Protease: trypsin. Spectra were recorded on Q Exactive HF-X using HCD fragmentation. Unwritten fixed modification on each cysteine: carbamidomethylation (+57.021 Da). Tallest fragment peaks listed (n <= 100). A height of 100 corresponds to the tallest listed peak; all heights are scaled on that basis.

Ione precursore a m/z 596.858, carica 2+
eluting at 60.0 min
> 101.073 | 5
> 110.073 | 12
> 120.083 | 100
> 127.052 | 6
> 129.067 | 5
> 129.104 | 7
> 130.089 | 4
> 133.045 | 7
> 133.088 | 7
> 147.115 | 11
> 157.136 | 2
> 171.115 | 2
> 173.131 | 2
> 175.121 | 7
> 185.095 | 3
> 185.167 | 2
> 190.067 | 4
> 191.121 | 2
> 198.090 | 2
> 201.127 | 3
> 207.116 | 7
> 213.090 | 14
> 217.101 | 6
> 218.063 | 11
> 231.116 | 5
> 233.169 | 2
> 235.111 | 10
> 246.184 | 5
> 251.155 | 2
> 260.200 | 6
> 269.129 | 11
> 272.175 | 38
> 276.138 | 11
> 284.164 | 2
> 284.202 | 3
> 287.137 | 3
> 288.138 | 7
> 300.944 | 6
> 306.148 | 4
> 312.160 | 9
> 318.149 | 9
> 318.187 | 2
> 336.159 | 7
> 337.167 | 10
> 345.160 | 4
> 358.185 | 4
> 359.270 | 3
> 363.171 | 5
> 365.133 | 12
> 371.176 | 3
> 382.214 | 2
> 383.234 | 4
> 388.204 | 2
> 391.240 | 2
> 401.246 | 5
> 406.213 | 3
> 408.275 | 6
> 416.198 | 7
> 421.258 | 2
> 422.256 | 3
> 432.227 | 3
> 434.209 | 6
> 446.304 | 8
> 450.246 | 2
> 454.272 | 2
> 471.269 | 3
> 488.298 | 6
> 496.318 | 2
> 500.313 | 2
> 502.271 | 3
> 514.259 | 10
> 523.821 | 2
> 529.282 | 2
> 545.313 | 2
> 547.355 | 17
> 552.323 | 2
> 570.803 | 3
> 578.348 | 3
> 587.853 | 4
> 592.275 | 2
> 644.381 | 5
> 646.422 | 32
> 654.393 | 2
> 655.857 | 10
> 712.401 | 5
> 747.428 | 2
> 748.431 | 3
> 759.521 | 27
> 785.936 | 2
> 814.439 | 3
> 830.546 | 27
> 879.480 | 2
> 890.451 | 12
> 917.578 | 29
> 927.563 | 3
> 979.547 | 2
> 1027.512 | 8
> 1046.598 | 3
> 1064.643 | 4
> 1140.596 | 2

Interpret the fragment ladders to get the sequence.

The precursor sits at m/z 596.858 with charge 2+, so the neutral mass is 1191.701 Da.

Stepping through the y ions from the C-terminus, beginning from water plus a proton (19.018):
y1 147.115: +128.097 = K
y2 246.184: +99.069 = V
y3 359.270: +113.086 = L/I
y4 446.304: +87.034 = S
y5 547.355: +101.051 = T
y6 646.422: +99.067 = V
y8 830.546: +184.124 = a gap that fits A + L/I (order open)
y9 917.578: +87.032 = S
y10 1064.643: +147.065 = F
Mass difference, last y ion to MH+: 128.07 = a gap that fits Q, or A + G (order open)

We read the b series from the N-terminus, starting from a proton (1.007):
b? 129.067: +128.060 = a gap that fits Q, or A + G (order open)
b? 276.138: +147.071 = F
b? 363.171: +87.033 = S
b? 434.209: +71.038 = A
b? 1046.598: +612.389 = residues not identified by this step
From the end of the b ladder to the whole peptide (MH+, less water): 128.10 = K

Between the cleavages of b 434.209 and y 646.422, by the precursor mass: 113.08 = L/I

What the steps support is {128.060}FSALVTSLVK; they leave the rest open. L = Leu or Ile.

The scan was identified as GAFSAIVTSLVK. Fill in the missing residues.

The gap of 128.060 is GA, calculated 128.059.
Total: 1191.686 Da calculated, 1191.701 Da from the precursor.

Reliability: very high
What each peak is:
| m/z | ion |
|---|---|
| 101.073 | a2 |
| 120.083 | imm. F |
| 129.067 | b2 |
| 129.104 | y1-H2O |
| 130.089 | y1-NH3 |
| 147.115 | y1 |
| 173.131 | internal VT-CO |
| 201.127 | internal VT |
| 207.116 | internal FS-CO |
| 217.101 | internal FS-H2O |
| 235.111 | internal FS |
| 246.184 | y2 |
| 276.138 | b3 |
| 284.202 | internal AIV |
| 288.138 | internal AFS-H2O |
| 306.148 | internal AFS |
| 345.160 | b4-H2O |
| 359.270 | y3 |
| 363.171 | b4 |
| 401.246 | internal IVTS |
| 406.213 | a5 |
| 416.198 | b5-H2O |
| 434.209 | b5 |
| 446.304 | y4 |
| 523.821 | y10-H2O^2 |
| 529.282 | b6-H2O |
| 547.355 | y5 |
| 587.853 | p-H2O^2 |
| 646.422 | y6 |
| 830.546 | y8 |
| 917.578 | y9 |
| 1046.598 | b11 |
| 1064.643 | y10 |